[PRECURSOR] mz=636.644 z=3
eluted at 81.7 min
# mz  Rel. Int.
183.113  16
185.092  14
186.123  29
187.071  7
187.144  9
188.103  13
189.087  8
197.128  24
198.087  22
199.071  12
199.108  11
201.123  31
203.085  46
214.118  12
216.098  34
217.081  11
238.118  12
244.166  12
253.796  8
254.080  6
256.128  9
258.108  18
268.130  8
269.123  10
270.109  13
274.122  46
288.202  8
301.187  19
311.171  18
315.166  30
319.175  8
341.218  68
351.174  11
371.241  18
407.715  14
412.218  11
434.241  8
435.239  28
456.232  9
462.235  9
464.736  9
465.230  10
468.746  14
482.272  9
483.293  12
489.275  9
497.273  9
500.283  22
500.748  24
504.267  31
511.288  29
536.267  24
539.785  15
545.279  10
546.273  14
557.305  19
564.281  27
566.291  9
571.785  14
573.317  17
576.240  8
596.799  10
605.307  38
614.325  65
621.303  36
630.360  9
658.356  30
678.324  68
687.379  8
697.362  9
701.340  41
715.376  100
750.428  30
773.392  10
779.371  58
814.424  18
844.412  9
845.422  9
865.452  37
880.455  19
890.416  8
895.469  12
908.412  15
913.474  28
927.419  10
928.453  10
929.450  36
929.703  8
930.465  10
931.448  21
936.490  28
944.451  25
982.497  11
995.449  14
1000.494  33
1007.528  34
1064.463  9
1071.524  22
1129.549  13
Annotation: 288.202 (y2) | 435.239 (y3) | 564.281 (y4) | 621.303 (y5) | 678.324 (y6) | 779.371 (y7) | 908.412 (y8) | 995.449 (y9) | 890.416 (y17(2+)) | 186.123 (b2) | 315.166 (b3) | 412.218 (b4) | 511.288 (b5) | 658.356 (b6) | 715.376 (b7) | 913.474 (b9) | 1129.549 (b11) | 371.241 (y3-64) | 500.283 (y4-64) | 546.273 (y4-18) | 557.305 (y5-64) | 614.325 (y6-64) | 844.412 (y8-64) | 931.448 (y9-64) | 697.362 (b7-18) | 895.469 (b9-18) | 982.497 (b10-18) | 483.293 (a5) | 630.360 (a6) | 687.379 (a7) | 198.087 (int. TGG-18) | 216.098 (int. TGG) | 238.118 (int. GPT-18) | 256.128 (int. GPT) | 845.422 (y8-64 13C)
Call: KGEPVFGPTSETGGEM(ox)IR
Est. probability: 99%
Modifications: oxidation on M16; Formula: C81H130N22O29S; Backbone bonds with an ion: 15 of 17; Organism: Chlorobaculum tepidum; Observed mass: 1906.910 Da
Likely co-fragmented peptide: MAAADLHELM(ox)R (2+), giving 203.085 (b2) | 274.122 (b3) | 701.340 (y5) | 814.424 (y6) | 929.450 (y7) | 1000.494 (y8) | 1071.524 (y9)

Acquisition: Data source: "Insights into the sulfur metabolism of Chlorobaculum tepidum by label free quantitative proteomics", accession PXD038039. The biological source of the sample is Chlorobaculum tepidum TLS. Sample details: material: whole cell lysate; time: 40 hours post incubation. The protease used was trypsin. MS2 fragmentation method: HCD.